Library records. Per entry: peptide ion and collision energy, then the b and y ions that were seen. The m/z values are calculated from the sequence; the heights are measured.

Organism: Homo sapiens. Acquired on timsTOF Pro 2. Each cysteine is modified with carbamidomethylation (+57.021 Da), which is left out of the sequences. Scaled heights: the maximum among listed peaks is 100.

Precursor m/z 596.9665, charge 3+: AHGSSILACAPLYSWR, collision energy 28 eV
353.157[17] b4, 411.219[45] y6(2+), 440.189[23] b5, 448.230[8] y3, 449.216[72] b9(2+), 484.735[58] b10(2+)
553.273[45] b6, 611.294[44] y4, 666.357[55] b7, 714.851[20] b14(2+), 724.378[24] y5, 737.394[48] b8
821.430[100] y6, 859.428[36] y15(2+), 892.468[42] y7, 897.425[37] b9, 968.462[17] b10, 1123.535[8] y9

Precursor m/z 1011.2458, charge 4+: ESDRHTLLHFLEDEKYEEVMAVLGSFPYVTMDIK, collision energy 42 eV
483.752[89] y8(2+), 545.275[100] b9(2+), 607.312[38] y5, 739.873[62] b12(2+), 839.401[41] b7, 952.485[17] b8
966.496[32] y8, 1072.008[75] b17(2+), 1113.565[21] y9, 1200.597[83] y10, 1257.618[60] y11, 1287.103[75] b21(2+)
1336.637[17] b22(2+), 1370.702[57] y12, 1540.808[33] y14

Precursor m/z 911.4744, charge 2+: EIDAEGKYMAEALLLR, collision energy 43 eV
288.203[60] y2, 358.161[16] b3, 429.198[100] b4, 558.241[34] b5, 585.408[43] y5, 615.262[7] b6
714.451[42] y6, 785.488[8] y7, 916.528[47] y8, 1079.592[9] y9, 1237.541[29] b11, 1264.708[21] y11
1393.751[8] y12

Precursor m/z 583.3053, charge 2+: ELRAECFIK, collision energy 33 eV
260.197[100] y2, 399.235[15] b3, 407.265[39] y3, 470.272[50] b4, 567.296[28] y4, 599.315[13] b5
759.345[15] b6, 906.414[15] b7

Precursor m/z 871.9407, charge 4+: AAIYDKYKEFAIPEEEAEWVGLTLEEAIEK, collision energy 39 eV
256.166[12] b3, 276.155[63] y2, 389.239[26] y3, 460.277[23] y4, 523.292[13] y9(2+), 534.256[36] b5
551.803[30] y10(2+), 589.319[91] y5, 601.337[30] y11(2+), 615.314[59] b10(2+), 650.832[72] b11(2+), 662.351[44] b6
694.377[52] y12(2+), 707.374[41] b12(2+), 718.362[42] y6, 825.414[27] b7, 831.446[53] y7, 884.943[100] b15(2+)
923.459[80] y16(2+), 932.494[73] y8, 949.465[53] b16(2+), 984.983[92] b17(2+), 1045.578[47] y9, 1049.504[33] b18(2+)
1102.599[77] y10, 1128.568[55] y20(2+), 1142.544[28] b19(2+), 1192.078[12] b20(2+), 1201.667[27] y11, 1220.589[35] b21(2+)
1229.620[15] b10, 1277.131[13] b22(2+), 1387.747[33] y12, 1413.741[38] b12, 1548.758[28] b27(2+)

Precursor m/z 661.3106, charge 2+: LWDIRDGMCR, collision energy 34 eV
415.198[33] b3, 523.212[16] y4, 528.282[100] b4, 638.238[41] y5, 684.383[75] b5, 799.410[39] b6
856.431[16] b7, 1147.502[13] b9

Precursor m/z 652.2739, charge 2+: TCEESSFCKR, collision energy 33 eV
391.128[14] b3, 463.245[48] y3, 610.313[14] y4, 697.345[83] y5, 784.377[68] y6, 913.420[15] y7
1042.462[100] y8

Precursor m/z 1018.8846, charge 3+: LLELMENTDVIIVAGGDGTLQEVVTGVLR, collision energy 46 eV
288.203[38] y2, 444.293[41] y4, 545.341[52] y5, 557.335[69] y10(2+), 600.343[31] b5, 644.409[69] y6
743.477[49] y7, 750.904[100] y15(2+), 872.520[65] y8, 1000.579[32] y9, 1106.613[86] y22(2+), 1113.663[58] y10
1158.571[41] b10, 1214.710[28] y11, 1384.739[15] b12, 1443.780[14] y14

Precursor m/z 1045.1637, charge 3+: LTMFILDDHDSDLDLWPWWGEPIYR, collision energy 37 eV
338.182[30] y2, 493.248[23] b4, 548.319[19] y4, 602.301[100] y9(2+), 606.332[10] b5, 677.362[9] y5
695.341[77] y10(2+), 734.383[37] y6, 816.367[8] b14(2+), 872.909[52] b15(2+), 920.462[9] y7, 965.948[26] b16(2+)
966.968[43] y15(2+), 1014.475[8] b17(2+), 1201.556[19] b10, 1203.595[37] y9, 1208.037[8] y19(2+), 1229.065[30] b20(2+)
1321.122[45] y21(2+), 1389.674[8] y10

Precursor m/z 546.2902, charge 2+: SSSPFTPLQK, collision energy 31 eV
275.171[67] y2, 359.156[100] b4, 388.255[44] y3, 485.308[82] y4, 586.356[80] y5, 607.272[70] b6
733.424[38] y6, 830.477[15] y7, 917.509[15] y8

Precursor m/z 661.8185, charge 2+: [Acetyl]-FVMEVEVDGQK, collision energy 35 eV
332.193[10] y3, 447.220[36] y4, 546.288[100] y5, 675.331[19] y6, 774.399[59] y7, 903.442[37] y8
1034.482[50] y9, 1133.551[30] y10

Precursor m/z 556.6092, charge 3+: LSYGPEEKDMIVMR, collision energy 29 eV
405.228[22] y3, 518.261[56] b5, 518.312[11] y4, 624.310[24] y10(2+), 647.304[22] b6, 649.352[21] y5
652.820[100] y11(2+), 681.834[60] b12(2+), 734.352[42] y12(2+), 764.379[9] y6, 777.868[23] y13(2+), 892.474[43] y7
1021.517[42] y8, 1150.559[19] y9, 1304.634[19] y11

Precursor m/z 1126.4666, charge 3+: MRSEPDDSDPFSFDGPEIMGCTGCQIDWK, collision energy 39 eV
333.192[17] y2, 448.219[51] y3, 504.223[48] b4, 504.234[43] y8(2+), 561.303[78] y4, 584.250[97] y9(2+)
678.281[59] y11(2+), 682.775[68] b12(2+), 689.362[35] y5, 716.303[100] b6, 813.822[35] b14(2+), 831.330[43] b7
847.870[76] y14(2+), 849.392[44] y6, 876.381[87] y15(2+), 906.414[17] y7, 955.381[40] b17(2+), 1007.461[35] y8
1011.923[52] b18(2+), 1033.389[41] b9, 1077.443[33] b19(2+), 1130.442[36] b10, 1173.005[40] y20(2+), 1224.514[59] y10
1265.004[87] b23(2+), 1277.510[16] b11, 1345.019[36] b24(2+), 1355.554[36] y11, 1409.048[84] b25(2+), 1523.104[32] b27(2+)